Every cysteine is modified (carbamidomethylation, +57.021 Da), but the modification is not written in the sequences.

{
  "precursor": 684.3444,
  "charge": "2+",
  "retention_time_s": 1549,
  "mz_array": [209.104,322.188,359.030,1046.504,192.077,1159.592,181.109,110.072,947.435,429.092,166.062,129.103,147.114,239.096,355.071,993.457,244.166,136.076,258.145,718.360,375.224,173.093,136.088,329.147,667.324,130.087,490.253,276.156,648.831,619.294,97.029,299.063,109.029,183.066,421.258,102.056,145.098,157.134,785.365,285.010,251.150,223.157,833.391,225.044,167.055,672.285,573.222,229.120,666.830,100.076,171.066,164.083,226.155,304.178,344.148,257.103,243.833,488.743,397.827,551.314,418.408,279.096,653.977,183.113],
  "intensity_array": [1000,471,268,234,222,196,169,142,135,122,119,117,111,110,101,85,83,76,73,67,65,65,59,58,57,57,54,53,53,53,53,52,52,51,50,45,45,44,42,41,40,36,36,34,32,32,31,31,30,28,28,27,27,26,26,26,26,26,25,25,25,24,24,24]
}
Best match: AHLVNDVEDVEK (secure, 99%)
PTMs: none
Elemental formula: C58H94N16O22
Calculated mass: 1366.6729 Da
Cleavages seen: 11 of 11
Neutral mass: 1366.674 Da
Residues the ladder does not order: none
Matched peaks: 102.056 = imm. E, 110.072 = imm. H, 129.103 = y1-H2O, 130.087 = y1-NH3, 147.114 = y1, 181.109 = a2, 209.104 = b2, 223.157 = internal HL-CO, 229.120 = internal VE, 251.150 = internal HL, 258.145 = y2-H2O, 276.156 = y2, 304.178 = b3-H2O, 322.188 = b3, 329.147 = internal VND, 344.148 = internal DVE, 375.224 = y3, 421.258 = b4, 490.253 = y4, 619.294 = y5, 648.831 = y11^2, 718.360 = y6, 833.391 = y7, 947.435 = y8, 993.457 = b9, 1046.504 = y9, 1159.592 = y10

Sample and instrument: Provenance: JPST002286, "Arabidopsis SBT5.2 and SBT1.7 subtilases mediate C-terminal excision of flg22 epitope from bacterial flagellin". Apoplastic fluid or o-chlorophenol-extracted culture medium proteins (or gel pieces) reduced with TCEP, alkylated, Lys-C/trypsin digested, C18 desalted; flagellin digests extracted without trypsin. Nano-LC C18, Q Exactive DDA, HCD top10. Conditions of this sample: organism: Arabidopsis thaliana; strain: Columbia; material: submerged culture medium; genotype: wild type; medium: B5 liquid medium with 1% sucrose; extract: Lys-C/trypsin digest. The peptides come from proteins digested with trypsin. Recorded with HCD fragmentation (instrument: Q Exactive).